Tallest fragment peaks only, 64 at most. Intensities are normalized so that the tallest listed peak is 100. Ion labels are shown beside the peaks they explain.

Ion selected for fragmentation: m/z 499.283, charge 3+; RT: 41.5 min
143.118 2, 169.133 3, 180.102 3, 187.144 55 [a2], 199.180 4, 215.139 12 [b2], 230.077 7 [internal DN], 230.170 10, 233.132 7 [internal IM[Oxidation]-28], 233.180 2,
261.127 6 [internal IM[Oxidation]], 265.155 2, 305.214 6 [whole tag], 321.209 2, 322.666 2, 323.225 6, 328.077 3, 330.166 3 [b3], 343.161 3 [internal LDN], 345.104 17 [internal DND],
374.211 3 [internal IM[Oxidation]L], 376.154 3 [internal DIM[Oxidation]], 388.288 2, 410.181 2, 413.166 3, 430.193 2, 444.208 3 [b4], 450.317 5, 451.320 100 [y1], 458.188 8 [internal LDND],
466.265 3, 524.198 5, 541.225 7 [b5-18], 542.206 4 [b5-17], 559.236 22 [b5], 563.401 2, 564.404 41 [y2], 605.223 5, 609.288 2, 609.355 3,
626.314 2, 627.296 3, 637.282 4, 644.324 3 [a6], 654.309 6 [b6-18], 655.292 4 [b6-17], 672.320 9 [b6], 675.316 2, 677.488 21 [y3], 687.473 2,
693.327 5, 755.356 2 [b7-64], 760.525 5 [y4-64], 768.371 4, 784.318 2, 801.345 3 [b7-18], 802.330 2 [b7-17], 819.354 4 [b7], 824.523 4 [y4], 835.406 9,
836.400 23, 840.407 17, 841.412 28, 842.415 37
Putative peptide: TLDNDIM[Oxidation]LIK[TMTpro] [0.99]
PTMs: oxidation on M7 and a TMTpro tag on K10
Monoisotopic mass: 1494.8288 Da
Cleavages seen: 8 of 9
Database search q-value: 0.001
Observed mass: 1494.827 Da
Order taken from the database: T1-L2

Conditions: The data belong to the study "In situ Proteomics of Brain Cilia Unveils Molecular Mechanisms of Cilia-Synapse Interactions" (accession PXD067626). The biological material was derived from Mus musculus. The sample: extract: streptavidin-enriched biotinylated proteins; fraction: fraction 4. Digestion enzyme: trypsin. Fragmentation used: HCD.